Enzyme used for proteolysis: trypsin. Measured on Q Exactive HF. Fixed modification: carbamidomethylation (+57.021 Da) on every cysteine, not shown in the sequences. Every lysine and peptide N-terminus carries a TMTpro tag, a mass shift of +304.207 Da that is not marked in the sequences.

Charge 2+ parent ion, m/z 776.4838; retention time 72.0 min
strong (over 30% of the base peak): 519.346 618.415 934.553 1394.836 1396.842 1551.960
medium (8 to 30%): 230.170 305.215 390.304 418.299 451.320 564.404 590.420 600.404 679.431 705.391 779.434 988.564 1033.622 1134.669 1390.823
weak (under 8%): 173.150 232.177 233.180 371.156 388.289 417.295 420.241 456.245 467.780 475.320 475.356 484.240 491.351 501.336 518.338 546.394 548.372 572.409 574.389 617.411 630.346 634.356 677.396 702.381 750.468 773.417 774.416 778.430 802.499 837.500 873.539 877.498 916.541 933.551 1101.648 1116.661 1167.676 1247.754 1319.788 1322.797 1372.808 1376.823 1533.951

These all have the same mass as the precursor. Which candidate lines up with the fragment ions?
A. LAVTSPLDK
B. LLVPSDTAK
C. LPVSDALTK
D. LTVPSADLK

LTVPSADLK, listed as D. The matched b and y ions number 6 for A, 4 for B, 4 for C and 16 for D.

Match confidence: very strong, 99%
What each peak is:
305.215	whole tag
371.156	int. PSAD
390.304	a1
418.299	b1
451.320	y1
467.780	y6(2+)
484.240	int. PSADL
491.351	a2
501.336	b2-18
519.346	b2
546.394	y2-18
564.404	y2
590.420	a3
600.404	b3-18
618.415	b3
679.431	y3
750.468	y4
802.499	b5
837.500	y5
873.539	b6
916.541	y6-18
934.553	y6
988.564	b7
1033.622	y7
1101.648	b8
1116.661	y8-18
1134.669	y8
1551.960	parent